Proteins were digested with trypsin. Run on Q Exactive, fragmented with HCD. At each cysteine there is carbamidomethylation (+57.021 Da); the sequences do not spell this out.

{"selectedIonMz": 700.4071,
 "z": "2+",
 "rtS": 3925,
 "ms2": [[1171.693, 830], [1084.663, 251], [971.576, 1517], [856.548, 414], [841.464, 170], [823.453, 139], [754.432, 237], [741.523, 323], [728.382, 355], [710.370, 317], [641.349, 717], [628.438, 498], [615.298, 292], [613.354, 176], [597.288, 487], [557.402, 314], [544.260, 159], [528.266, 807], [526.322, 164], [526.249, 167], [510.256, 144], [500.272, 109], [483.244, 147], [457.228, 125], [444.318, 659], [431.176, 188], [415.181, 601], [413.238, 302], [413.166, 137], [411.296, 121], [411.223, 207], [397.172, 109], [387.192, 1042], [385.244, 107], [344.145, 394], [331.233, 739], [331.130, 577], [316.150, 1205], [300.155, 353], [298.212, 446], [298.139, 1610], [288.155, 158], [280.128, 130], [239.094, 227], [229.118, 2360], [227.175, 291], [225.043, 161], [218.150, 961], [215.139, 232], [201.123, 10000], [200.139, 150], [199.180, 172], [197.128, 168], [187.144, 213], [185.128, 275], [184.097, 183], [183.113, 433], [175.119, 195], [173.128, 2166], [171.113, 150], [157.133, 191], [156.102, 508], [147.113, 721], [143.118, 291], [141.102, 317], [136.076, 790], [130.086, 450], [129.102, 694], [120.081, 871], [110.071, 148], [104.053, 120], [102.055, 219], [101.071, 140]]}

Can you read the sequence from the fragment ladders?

The precursor ion at m/z 700.4071 carries charge 2+, so its neutral mass is 1398.800 Da.

Take water plus a proton (19.018) as the start and read the y series from the C-terminus:
y1 147.113: +128.095 = K
y2 218.150: +71.037 = A
y3 331.233: +113.083 = L/I
y4 444.318: +113.085 = L/I
y5 557.402: +113.084 = L/I
y6 628.438: +71.036 = A
y7 741.523: +113.085 = L/I
y8 856.548: +115.025 = D
y9 971.576: +115.028 = maybe D
y10 1084.663: +113.087 = L/I
y11 1171.693: +87.030 = S
Delta mass, final y ion to intact peptide (MH+): 228.11 = a gap that fits D + L/I, or E + V (order open)

From the N-terminus, the b series, with one proton (1.007) as its origin:
b2 229.118: +228.111 = a gap that fits D + L/I, or E + V, or M + P (order open)
b3 316.150: +87.032 = S
b5 544.260: +228.110 = a gap that fits D + L/I, or E + V, or M + P (order open)

These steps get as far as [228.111]SL[115.028]DLALLLAK, leaving the gaps open. Any L could be I.

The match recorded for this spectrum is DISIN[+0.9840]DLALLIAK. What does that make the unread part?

DI accounts for the 228.111 gap (calc. 228.111).
N[+0.9840] accounts for the 115.028 gap (calc. 115.027).
The peptide's calculated mass is 1398.797 Da.

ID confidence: secure
Peak annotations: a2+ at 201.123, b2+ at 229.118, b3-H2O+ at 298.139, y9+ at 971.576, b3+ at 316.150, y2+ at 218.150, y11+ at 1171.693, y3+ at 331.233, y1+ at 147.113, y1-H2O+ at 129.102, y4+ at 444.318, N[+0.9840]DLA internal at 415.181, y6+ at 628.438, y1-NH3+ at 130.086, LAL internal at 298.212, y8+ at 856.548, IN[+0.9840]D internal at 344.145, DLA internal at 300.155, y7+ at 741.523, y5+ at 557.402, DLAL internal at 413.238, LL internal at 227.175, LA internal at 185.128, y10+ at 1084.663, b4-H2O+ at 411.223, LA-CO internal at 157.133, SIN[+0.9840]D internal at 431.176, LL-CO internal at 199.180, b5-H2O+ at 526.249, b5+ at 544.260, a3+ at 288.155, y2-H2O+ at 200.139, IN[+0.9840]DL internal at 457.228, LALL internal at 411.296